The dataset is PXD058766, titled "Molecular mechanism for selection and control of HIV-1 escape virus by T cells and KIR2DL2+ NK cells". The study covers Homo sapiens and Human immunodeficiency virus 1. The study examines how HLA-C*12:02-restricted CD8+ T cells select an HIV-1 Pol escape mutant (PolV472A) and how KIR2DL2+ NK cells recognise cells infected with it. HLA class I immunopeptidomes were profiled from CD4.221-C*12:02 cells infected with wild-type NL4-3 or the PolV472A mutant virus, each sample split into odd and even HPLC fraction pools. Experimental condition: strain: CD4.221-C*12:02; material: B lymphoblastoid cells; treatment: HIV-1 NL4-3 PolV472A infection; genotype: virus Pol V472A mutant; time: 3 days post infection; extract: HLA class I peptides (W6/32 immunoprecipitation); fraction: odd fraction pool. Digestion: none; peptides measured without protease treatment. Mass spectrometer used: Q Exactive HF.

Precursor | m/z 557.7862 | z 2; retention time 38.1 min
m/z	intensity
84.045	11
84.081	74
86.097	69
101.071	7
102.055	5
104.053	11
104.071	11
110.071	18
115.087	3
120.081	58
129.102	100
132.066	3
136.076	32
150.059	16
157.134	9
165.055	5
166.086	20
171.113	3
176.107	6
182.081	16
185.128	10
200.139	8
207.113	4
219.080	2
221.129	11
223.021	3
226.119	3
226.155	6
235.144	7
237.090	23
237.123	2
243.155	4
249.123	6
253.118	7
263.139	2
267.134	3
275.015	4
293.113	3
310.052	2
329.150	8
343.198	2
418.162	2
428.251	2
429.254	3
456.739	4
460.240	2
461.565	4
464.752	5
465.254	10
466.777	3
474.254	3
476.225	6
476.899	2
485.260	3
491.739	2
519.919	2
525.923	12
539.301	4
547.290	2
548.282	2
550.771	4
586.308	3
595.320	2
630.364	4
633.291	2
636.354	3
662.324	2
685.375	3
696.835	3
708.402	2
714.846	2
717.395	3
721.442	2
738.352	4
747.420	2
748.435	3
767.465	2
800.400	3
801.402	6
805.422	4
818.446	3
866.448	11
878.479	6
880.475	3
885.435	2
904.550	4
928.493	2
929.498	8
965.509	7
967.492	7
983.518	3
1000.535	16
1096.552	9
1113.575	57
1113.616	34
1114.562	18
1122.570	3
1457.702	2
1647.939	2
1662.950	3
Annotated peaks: y1 150.059; y2 237.090; y6 738.352; y7 866.448; y8 967.492; b2 249.123; b5 636.354; b7 878.479; b8 965.509; y2-H2O 219.080; b8-H2O++ 474.254; a2 221.129; precursor 1114.562; immonium E-H2O 84.045; immonium K-NH3 84.081; immonium L/I 86.097; immonium E 102.055; immonium M 104.053; immonium F 120.081
Sequence: FTKKMIESM - very high
Precursor error: +1.4 ppm; Explained intensity: 37%; Source protein: Coiled-coil domain-containing protein 117 (CCDC117, Q8IWD4); Protein positions: 193-201; Protein's organism: Homo sapiens; Neutral mass: 1113.558 Da